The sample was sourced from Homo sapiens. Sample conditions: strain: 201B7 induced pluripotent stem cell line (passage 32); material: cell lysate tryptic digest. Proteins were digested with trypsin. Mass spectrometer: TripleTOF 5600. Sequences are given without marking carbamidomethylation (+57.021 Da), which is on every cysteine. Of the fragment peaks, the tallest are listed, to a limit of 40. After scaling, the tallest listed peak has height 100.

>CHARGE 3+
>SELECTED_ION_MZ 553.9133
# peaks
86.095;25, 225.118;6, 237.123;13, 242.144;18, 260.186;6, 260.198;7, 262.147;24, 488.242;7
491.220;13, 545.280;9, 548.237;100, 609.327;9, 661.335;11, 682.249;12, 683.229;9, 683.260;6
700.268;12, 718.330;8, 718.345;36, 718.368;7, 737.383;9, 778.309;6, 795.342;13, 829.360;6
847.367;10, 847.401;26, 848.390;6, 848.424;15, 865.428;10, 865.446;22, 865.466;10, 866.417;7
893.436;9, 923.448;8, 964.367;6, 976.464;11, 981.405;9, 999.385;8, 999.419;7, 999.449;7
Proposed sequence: GGGGGQDNGLEGLGNDSR (confidence 90%)
Mods: none; Elemental formula: C63H102N24O29; Error: -3.8 ppm; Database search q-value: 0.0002; From protein: U1 small nuclear ribonucleoprotein 70 kDa (SNRNP70, P08621); Protein positions: 394-411; Measured neutral mass: 1658.718 Da; Residues the ladder does not order: G1-G9, N15-D16, S17-R18
Peak labels: imm(L/I) at 86.095, y2 at 262.147, y4 at 491.220, y5 at 548.237, y6 at 661.335, b9-H2O at 682.249, b9-NH3 at 683.229, b9 at 700.268, y7 at 718.345, b10-H2O at 795.342, y8 at 847.401, b12-H2O at 981.405, b12 at 999.419